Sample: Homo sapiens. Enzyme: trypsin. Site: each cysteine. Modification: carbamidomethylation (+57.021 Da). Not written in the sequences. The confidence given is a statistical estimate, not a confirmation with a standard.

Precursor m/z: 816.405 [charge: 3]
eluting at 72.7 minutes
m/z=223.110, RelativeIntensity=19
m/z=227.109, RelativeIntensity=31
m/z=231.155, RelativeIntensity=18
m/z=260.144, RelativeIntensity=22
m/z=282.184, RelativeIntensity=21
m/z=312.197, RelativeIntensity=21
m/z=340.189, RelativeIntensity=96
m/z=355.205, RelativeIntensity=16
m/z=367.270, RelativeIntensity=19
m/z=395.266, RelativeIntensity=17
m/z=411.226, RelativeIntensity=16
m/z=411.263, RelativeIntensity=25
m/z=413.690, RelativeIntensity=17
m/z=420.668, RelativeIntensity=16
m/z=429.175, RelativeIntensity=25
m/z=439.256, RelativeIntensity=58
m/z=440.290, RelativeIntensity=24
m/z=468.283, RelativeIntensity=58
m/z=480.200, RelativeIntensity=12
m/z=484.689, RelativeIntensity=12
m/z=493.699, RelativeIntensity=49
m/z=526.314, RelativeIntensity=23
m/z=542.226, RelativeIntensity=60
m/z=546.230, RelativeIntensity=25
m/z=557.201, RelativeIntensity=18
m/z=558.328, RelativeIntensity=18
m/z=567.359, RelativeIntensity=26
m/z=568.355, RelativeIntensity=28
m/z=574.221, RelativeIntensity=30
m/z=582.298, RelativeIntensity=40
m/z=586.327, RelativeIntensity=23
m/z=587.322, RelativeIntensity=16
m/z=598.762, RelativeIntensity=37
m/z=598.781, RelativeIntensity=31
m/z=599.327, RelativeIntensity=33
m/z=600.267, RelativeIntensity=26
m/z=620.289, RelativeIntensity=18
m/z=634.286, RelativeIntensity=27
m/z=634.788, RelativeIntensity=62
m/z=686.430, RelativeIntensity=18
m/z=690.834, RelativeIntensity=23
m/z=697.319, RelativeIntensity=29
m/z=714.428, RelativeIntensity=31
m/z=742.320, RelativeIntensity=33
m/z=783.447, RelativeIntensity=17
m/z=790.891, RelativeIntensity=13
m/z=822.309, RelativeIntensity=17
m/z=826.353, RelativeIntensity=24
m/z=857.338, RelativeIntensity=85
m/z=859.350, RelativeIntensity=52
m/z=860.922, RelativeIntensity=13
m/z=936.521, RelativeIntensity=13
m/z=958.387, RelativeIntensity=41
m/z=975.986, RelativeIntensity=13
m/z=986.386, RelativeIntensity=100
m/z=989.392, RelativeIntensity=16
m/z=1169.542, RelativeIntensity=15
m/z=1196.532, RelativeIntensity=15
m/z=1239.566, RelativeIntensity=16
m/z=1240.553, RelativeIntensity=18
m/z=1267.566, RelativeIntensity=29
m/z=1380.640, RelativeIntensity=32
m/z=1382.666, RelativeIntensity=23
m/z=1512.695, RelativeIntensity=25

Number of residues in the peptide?
21 amino acid residues.

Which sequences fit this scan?
CPRCPADEPLAIMKPEIVFFG, probability 99%

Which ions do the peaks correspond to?
b8: 986.386
internal-EPL: 340.189
b7: 857.338
b9 2+: 542.226
internal-PEIV: 439.256
internal-KPEI: 468.283
b8 2+: 493.699
a8: 958.387
b10 2+: 598.762
b6: 742.320
b12: 1380.640
b4: 574.221
b11: 1267.566
b11 2+: 634.286
b7 2+: 429.175
a4: 546.230
internal-PEIVF: 586.327
b12 2+: 690.834
internal-PLA: 282.184
y2: 223.110
b4-NH3: 557.201
internal-PLAI: 395.266
internal-EPLA: 411.226
b7-NH3 2+: 420.668
a11: 1239.566
b10: 1196.532
y8: 936.521
b8-H2O 2+: 484.689

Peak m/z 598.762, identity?
The annotation at m/z 598.762 is b10 2+, which stands for the first 10 residues (CPRCPADEPL), charge 2+.

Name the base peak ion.
The peak at m/z 986.386 is b8: the first 8 residues (CPRCPADE), charge 1+.

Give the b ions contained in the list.
b4, b6, b7, b8, b9, b10, b11 and b12.